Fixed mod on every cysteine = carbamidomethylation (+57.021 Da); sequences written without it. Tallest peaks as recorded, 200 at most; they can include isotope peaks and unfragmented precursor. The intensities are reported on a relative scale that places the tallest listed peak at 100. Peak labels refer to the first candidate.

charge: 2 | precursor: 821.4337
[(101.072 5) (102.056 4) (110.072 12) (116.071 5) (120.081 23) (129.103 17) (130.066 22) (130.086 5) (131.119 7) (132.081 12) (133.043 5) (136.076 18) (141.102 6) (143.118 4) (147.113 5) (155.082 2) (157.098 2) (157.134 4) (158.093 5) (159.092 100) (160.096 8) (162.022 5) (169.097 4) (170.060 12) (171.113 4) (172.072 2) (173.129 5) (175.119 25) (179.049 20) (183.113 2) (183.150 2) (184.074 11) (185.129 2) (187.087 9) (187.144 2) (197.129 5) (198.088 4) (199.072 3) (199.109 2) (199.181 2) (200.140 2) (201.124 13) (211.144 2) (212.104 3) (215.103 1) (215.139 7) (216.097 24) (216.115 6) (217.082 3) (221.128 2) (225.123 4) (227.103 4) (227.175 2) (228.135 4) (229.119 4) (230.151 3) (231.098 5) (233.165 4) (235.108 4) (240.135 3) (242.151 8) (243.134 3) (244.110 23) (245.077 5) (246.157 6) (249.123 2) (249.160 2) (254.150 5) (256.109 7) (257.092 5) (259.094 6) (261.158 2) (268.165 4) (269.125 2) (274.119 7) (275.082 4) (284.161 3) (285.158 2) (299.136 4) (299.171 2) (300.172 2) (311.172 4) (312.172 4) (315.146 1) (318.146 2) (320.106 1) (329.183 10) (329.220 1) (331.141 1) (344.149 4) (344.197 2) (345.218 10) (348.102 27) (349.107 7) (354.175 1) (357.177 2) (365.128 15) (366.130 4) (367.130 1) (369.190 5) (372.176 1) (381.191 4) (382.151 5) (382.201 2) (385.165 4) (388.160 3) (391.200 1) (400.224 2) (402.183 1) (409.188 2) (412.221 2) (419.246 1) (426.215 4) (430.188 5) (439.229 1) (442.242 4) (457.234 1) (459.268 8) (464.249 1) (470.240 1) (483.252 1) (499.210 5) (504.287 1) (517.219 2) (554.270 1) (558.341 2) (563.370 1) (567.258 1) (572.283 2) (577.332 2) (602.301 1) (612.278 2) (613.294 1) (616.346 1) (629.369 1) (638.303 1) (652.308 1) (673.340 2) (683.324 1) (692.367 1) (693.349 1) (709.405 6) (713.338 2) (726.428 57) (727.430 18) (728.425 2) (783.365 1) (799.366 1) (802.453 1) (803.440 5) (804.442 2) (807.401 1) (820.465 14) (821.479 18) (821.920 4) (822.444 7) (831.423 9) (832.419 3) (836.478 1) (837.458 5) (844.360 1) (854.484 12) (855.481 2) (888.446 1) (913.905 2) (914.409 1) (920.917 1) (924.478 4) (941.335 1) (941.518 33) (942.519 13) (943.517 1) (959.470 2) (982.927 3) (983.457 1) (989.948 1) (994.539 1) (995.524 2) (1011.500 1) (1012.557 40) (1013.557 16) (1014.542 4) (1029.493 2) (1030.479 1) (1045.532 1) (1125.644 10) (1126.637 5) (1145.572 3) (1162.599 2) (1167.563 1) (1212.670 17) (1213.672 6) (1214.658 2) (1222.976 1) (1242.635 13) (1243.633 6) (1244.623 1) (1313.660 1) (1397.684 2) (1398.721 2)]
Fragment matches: 175.119 -> y1 +R; 459.268 -> y4 +NGL; 558.341 -> y5 +V; 629.369 -> y6 +A; 726.428 -> y7 +P; 854.484 -> y8 +Q; 941.518 -> y9 +S; 1012.557 -> y10 +A; 1125.644 -> y11 +L; 1212.670 -> y12 +S; 244.110 -> b2 +GW; 430.188 -> b3 +W; 517.219 -> b4 +S; 158.093 -> y1-NH3; 442.242 -> y4-NH3; 709.405 -> y7-NH3; 837.458 -> y8-NH3; 994.539 -> y10-H2O; 995.524 -> y10-NH3; 499.210 -> b4-H2O; 683.324 -> b6-H2O; 216.115 -> a2; 141.102 -> int PA-CO; 143.118 -> int AV-CO; 157.134 -> int LA-CO; 169.097 -> int PA; 171.113 -> int AV; 172.072 -> int NG; 173.129 -> int SL-CO; 183.113 -> int SL-H2O; 185.129 -> int LA; 198.088 -> int SQ-H2O; 201.124 -> int SL; 216.097 -> int SQ; 256.109 -> int WS-H2O; 268.165 -> int PAV; 274.119 -> int WS; 285.158 -> int AVN; 439.229 -> int PAVNG; 101.072 -> immonium Q; 159.092 -> immonium W; 160.096 -> immonium W isotope; 727.430 -> y7 isotope; 855.481 -> y8 isotope; 942.519 -> y9 isotope; 943.517 -> y9 2nd isotope; 1013.557 -> y10 isotope; 1213.672 -> y12 isotope
Peptide: GWWSLASQPAVNGLR (high)
PTMs: none; Calculated mass: 1640.8423 Da; Mass error: +6.4 ppm; Explained intensity: 46%; Bond coverage: 11 of 14; Neutral mass: 1640.853 Da

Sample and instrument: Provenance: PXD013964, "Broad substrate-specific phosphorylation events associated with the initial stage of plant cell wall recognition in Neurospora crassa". The material is from Neurospora crassa. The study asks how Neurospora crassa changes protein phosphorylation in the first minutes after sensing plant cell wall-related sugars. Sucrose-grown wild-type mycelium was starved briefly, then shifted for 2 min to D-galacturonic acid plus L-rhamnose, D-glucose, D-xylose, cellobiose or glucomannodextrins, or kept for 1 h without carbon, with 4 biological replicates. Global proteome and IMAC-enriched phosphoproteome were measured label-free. Sample details: strain: FGSC 2489; genotype: wild type; medium: Vogel's salts, pre-grown on 2% sucrose; treatment: cellobiose; dose: 0.5%; time: 2 minute. The digesting enzyme was trypsin. Instrument: Q Exactive.